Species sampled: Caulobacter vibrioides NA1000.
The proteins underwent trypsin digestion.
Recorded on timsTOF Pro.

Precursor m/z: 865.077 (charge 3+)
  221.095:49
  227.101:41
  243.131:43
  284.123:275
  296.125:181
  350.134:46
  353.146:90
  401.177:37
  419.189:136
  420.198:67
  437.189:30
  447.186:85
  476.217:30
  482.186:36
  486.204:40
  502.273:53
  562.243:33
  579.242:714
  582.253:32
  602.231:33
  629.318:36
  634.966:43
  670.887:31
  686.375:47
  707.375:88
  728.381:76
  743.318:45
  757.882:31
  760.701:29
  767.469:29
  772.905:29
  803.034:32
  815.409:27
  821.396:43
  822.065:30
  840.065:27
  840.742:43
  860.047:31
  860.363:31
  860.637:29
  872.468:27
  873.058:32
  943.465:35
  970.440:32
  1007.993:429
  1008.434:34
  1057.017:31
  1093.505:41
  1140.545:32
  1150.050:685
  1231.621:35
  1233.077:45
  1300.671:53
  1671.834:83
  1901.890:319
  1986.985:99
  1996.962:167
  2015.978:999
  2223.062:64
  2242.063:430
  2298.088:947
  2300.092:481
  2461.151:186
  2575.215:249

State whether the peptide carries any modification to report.
No.

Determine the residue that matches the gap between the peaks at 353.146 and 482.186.
The peaks are 129.040 apart, matching glutamate (E) with residue mass 129.043.

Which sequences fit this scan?
IEEKEVSKDELLEEDDLPEGYGG
Est. probability: 99%
Next best: none

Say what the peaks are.
internal-PE = 227.101, b2+ = 243.131, internal-PEG = 284.123, y3+ = 296.125, internal-EGY = 350.134, y4+ = 353.146, internal-PEGY = 447.186, y5+ = 482.186, y6+ = 579.242, b5+ = 629.318, b12++ = 707.375, b6+ = 728.381, b7+ = 815.409, b17++ = 1007.993, b20-H2O++ = 1140.545, b11+ = 1300.671, b14+ = 1671.834, b16+ = 1901.890, b17-H2O+ = 1996.962, b19-H2O+ = 2223.062, b20+ = 2298.088, b21+ = 2461.151

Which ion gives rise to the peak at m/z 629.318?
Ion b5+ is the peak at m/z 629.318: the first 5 residues (IEEKE), charge 1+.